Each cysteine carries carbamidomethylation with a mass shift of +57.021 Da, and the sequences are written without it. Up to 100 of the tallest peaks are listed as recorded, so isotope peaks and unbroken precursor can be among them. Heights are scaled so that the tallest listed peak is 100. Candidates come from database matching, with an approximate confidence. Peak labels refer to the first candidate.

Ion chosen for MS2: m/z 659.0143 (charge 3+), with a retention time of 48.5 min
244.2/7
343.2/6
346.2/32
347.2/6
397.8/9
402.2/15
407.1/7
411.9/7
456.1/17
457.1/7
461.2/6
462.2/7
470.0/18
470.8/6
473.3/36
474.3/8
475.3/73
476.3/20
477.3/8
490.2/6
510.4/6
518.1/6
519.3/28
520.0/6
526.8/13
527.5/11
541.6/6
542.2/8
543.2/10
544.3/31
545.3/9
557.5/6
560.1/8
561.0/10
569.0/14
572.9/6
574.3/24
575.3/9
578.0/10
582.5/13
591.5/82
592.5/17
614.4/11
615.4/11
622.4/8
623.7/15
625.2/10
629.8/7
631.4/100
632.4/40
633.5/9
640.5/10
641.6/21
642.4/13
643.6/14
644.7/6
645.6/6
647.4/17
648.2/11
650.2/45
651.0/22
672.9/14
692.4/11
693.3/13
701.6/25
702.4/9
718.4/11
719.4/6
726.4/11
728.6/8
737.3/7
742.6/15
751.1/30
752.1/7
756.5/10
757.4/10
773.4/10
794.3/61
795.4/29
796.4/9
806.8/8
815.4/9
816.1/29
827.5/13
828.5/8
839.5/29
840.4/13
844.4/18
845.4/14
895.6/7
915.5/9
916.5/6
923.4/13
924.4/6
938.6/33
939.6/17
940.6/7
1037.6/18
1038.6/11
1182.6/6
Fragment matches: 631.4: y6, 591.5: b11++, 475.3: y4, 794.3: y7, 632.4: y6 isotope, 938.6: b9, 346.2: y3, 751.1: b14++, 839.5: b8, 795.4: y7 isotope, 519.3: y9++, 701.6: b13++, 574.3: y5, 476.3: y4 isotope, 470.0: b9++, 1037.6: y9, 939.6: b9 isotope, 569.0: y10++, 672.9: b12++, 840.4: b8 isotope, 923.4: y8, 526.8: b10++, 1038.6: y9 isotope, 726.4: b7, 575.3: y5 isotope, 397.8: y7++, 815.4: b15++, 462.2: y8++, 895.6: y16++, 510.4: y9-H2O++, 924.4: y8 isotope
Likeliest peptide: ANAVRDVLVNEYGVEGNR - 0.99
Modified residues: none; Elemental formula: C83H135N27O29; Intensity explained: 51%; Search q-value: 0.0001; Measured neutral mass: 1974.021 Da

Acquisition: Label-free quantitative proteomics of the free-living diazotroph Azotobacter chroococcum grown under nitrogen-fixing (diazotrophic) and/or phosphorus-mobilizing conditions. Cells were sampled at matched growth and consumption rates to compare proteome changes between conditions. The dataset was later reanalysed to test how statistical methods affect functional enrichment. The sample: organism: Azotobacter chroococcum; strain: NCIMB 8003; material: cells. Digestion was done with trypsin. The mass spectrometer used was Orbitrap Fusion, with CID as the fragmentation method. Fragment masses are of low resolution, good to about 0.5 m/z.